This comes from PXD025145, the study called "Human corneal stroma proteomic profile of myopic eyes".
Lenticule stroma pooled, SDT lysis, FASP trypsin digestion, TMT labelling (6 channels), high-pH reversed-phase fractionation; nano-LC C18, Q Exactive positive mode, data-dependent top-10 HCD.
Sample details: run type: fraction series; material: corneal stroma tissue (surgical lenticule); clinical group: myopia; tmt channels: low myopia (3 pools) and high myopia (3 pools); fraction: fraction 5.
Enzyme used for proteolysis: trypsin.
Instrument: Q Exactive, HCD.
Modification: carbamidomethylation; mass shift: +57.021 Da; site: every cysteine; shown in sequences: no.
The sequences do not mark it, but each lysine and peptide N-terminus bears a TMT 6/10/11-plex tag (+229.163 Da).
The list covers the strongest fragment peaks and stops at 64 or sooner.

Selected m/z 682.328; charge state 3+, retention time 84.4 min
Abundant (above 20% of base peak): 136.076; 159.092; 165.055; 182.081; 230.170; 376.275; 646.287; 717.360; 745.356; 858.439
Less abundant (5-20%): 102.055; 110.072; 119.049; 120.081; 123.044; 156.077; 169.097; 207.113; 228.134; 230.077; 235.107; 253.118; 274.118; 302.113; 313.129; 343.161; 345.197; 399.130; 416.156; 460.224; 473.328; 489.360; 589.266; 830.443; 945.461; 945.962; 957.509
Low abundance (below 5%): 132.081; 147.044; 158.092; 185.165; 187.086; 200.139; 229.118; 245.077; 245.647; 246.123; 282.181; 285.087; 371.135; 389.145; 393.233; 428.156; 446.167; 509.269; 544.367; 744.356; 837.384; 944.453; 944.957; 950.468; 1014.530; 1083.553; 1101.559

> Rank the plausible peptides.
- DDEGVLVGSWDNIYAY (99%)

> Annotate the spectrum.
102.055 -> E immonium | 136.076 -> Y immonium | 159.092 -> W immonium | 182.081 -> y1 | 200.139 -> NI-CO internal | 228.134 -> NI internal | 230.077 -> DN internal | 230.170 -> whole tag | 235.107 -> y2-H2O | 245.077 -> DE internal | 246.123 -> SW-CO internal | 253.118 -> y2 | 274.118 -> SW internal | 302.113 -> WD internal | 343.161 -> DNI internal | 345.197 -> b1 | 371.135 -> SWD-H2O internal | 389.145 -> SWD internal | 416.156 -> WDN internal | 446.167 -> GSWD internal | 460.224 -> b2 | 589.266 -> b3 | 646.287 -> b4 | 717.360 -> a5 | 745.356 -> b5 | 830.443 -> a6 | 858.439 -> b6 | 957.509 -> b7 | 1014.530 -> b8 | 1083.553 -> b9-H2O | 1101.559 -> b9